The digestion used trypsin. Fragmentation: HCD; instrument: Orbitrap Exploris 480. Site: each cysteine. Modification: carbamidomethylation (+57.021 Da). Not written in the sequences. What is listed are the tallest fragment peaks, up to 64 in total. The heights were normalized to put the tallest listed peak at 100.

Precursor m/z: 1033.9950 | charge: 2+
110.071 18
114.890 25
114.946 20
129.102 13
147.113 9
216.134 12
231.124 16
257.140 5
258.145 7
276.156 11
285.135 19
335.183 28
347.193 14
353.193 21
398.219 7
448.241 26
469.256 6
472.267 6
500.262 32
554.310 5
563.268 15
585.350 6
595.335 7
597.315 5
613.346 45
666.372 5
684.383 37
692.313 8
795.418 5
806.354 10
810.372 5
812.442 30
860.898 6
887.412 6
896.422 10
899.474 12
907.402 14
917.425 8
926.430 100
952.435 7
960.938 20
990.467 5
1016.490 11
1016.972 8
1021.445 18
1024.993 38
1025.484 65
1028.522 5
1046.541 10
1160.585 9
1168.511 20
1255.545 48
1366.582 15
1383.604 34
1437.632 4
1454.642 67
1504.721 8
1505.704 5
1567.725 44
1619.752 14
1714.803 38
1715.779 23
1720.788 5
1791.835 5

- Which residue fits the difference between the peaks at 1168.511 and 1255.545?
  The separation is 87.034, consistent with serine (S) at residue mass 87.032.

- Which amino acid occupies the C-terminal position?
  The residue is lysine (K).

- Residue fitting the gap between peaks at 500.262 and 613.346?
  Subtraction gives 113.084, which matches the residue mass of leucine or isoleucine (L/I) (113.084).

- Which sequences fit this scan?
  SKHFLAQSFNTNEDTAEK (prob. 0.99)

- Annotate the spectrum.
  - immonium H, 110.071
- y1-H2O, 129.102
- y1, 147.113
- b2, 216.134
- HF-CO internal, 257.140
- y2-H2O, 258.145
- y2, 276.156
- HF internal, 285.135
- b3-H2O, 335.183
- y3, 347.193
- b3, 353.193
- HFL internal, 398.219
- y4, 448.241
- HFLA internal, 469.256
- a4, 472.267
- b4, 500.262
- y5, 563.268
- a5, 585.350
- b5-H2O, 595.335
- b5, 613.346
- b6-H2O, 666.372
- b6, 684.383
- y6, 692.313
- b7-NH3, 795.418
- y7, 806.354
- b14++, 810.372
- b7, 812.442
- b15++, 860.898
- b16-H2O++, 887.412
- b16++, 896.422
- b8, 899.474
- y8, 907.402
- y16-H2O++, 917.425
- y16++, 926.430
- b17-NH3++, 952.435
- b17++, 960.938
- y9, 1021.445
- parent-H2O++, 1024.993
- parent-NH3++, 1025.484
- b9, 1046.541
- b10, 1160.585
- y10, 1168.511
- y11, 1255.545
- y12-NH3, 1366.582
- y12, 1383.604
- y13, 1454.642
- b13, 1504.721
- y14, 1567.725
- b14, 1619.752
- y15, 1714.803
- b15, 1720.788
- b16, 1791.835

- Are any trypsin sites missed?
  1 skipped, after K2.

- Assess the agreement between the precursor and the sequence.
  A theoretical m/z of 1033.9925 puts the error at +2.4 ppm.